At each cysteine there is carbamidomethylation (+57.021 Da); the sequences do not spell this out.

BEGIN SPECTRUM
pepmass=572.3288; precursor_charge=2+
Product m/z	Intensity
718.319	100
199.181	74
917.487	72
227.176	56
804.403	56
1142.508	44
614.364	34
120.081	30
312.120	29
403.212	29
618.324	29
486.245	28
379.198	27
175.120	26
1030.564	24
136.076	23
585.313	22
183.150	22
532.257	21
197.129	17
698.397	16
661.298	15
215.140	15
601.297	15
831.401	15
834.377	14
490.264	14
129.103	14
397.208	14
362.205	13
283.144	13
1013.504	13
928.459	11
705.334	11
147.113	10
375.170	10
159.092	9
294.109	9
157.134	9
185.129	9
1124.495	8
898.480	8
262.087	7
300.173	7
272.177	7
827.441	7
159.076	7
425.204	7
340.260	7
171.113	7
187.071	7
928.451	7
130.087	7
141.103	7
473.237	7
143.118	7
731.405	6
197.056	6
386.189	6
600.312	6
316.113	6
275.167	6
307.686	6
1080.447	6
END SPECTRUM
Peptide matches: {"ILLWQQSQK": 0.99}
Precursor mass error: -1.5 ppm; Share of listed intensity explained: 35%; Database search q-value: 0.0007; Protein match: Mitochondrial pyruvate carrier (SMACR_02884, A0A8S8ZMQ5); Order not shown by the fragments: S7-Q8
Fragment annotation: y1-H2O at 129.103 | y1-NH3 at 130.087 | y1 at 147.113 | immonium W at 159.092 | a2 at 199.181 | b2 at 227.176 | b3 at 340.260 | y3 at 362.205 | y4-NH3 at 473.237 | y4 at 490.264 | y5-H2O at 600.312 | y5-NH3 at 601.297 | y5 at 618.324 | y6 at 804.403 | y7 at 917.487 | y8 at 1030.564

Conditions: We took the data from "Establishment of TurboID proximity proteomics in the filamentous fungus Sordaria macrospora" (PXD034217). The analysed material came from Sordaria macrospora. Sample conditions: material: mycelium; medium: Sordaria Westergaard's medium with 50 nM biotin and 40 mg/L arginine; time: 4 days growth; treatment: biotin boost 10 µM, 30 min; extract: biotin affinity purification (Strep-Tactin). The proteins were cleaved with trypsin. Recorded on Q Exactive HF. The peak lists were processed by MaxQuant, which moves fragments of known charge to their 1+ m/z.